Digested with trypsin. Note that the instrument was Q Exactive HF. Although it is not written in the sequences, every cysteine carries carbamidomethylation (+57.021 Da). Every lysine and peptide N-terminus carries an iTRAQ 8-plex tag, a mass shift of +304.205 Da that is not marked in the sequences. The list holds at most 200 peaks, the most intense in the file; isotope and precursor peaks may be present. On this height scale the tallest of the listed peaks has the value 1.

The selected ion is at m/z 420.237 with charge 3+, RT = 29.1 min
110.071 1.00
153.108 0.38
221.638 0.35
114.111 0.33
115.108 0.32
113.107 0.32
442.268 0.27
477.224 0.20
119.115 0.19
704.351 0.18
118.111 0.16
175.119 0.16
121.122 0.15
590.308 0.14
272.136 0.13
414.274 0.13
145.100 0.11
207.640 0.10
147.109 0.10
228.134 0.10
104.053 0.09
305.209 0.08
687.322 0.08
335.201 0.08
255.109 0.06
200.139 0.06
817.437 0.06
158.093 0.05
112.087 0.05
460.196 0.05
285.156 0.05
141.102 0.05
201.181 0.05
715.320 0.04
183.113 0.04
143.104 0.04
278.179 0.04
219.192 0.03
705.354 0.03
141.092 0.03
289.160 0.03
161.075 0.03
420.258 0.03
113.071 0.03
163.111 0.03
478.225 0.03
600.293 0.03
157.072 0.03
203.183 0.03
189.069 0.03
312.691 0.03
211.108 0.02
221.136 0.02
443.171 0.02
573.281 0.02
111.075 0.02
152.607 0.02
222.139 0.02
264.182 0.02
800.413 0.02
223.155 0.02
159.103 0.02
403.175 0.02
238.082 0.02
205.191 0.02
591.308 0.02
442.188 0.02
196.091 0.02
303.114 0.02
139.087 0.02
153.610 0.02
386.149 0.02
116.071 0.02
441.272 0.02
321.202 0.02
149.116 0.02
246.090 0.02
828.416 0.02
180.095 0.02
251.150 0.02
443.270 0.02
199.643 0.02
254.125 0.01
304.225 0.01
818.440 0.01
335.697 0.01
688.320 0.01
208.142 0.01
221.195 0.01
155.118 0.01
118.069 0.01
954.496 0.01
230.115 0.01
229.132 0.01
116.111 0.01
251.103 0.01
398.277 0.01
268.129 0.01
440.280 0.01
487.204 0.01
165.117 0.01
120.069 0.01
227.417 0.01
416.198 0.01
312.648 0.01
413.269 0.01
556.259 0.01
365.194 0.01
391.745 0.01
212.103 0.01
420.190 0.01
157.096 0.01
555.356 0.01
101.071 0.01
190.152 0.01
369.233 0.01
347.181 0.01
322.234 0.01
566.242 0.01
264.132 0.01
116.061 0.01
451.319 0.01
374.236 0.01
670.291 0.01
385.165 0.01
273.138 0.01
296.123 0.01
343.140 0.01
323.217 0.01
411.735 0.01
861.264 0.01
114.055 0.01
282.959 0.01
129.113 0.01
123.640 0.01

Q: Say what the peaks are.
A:
175.12 y1 +R
289.16 y2 +N
477.22 y4 +GM
590.31 y5 +L
704.35 y6 +N
817.44 y7 +L
442.27 b1 +H
221.64 b1²⁺
555.36 b2 +L
278.18 b2²⁺
335.20 b3²⁺ +N
391.75 b4²⁺ +L
158.09 y1-NH3
272.14 y2-NH3
403.18 y3-NH3
460.20 y4-NH3
573.28 y5-NH3
687.32 y6-NH3
800.41 y7-NH3
411.74 b5-NH3²⁺
414.27 a1
161.08 internal-GM-CO
189.07 internal-GM
200.14 internal-LN-CO
228.13 internal-LN
246.09 internal-MN
285.16 internal-NLG
303.11 internal-GMN
416.20 internal-NLGM
104.05 imm M
110.07 imm H
112.09 imm R-NH3
129.11 imm R
305.21 tag ion
113.11 tag reporter
114.11 tag reporter
115.11 tag reporter
116.11 tag reporter
118.11 tag reporter
119.12 tag reporter
121.12 tag reporter
111.08 imm H M+1
222.14 b1²⁺ M+1
273.14 y2-NH3 M+1
443.27 b1 M+1
478.23 y4 M+1
591.31 y5 M+1
688.32 y6-NH3 M+1
705.35 y6 M+1
818.44 y7 M+1

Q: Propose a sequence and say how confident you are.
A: HLNLGMNR
How sure: 99%

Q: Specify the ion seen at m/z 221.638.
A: Ion b1²⁺ is the peak at m/z 221.638: the first residue (H), charge 2+.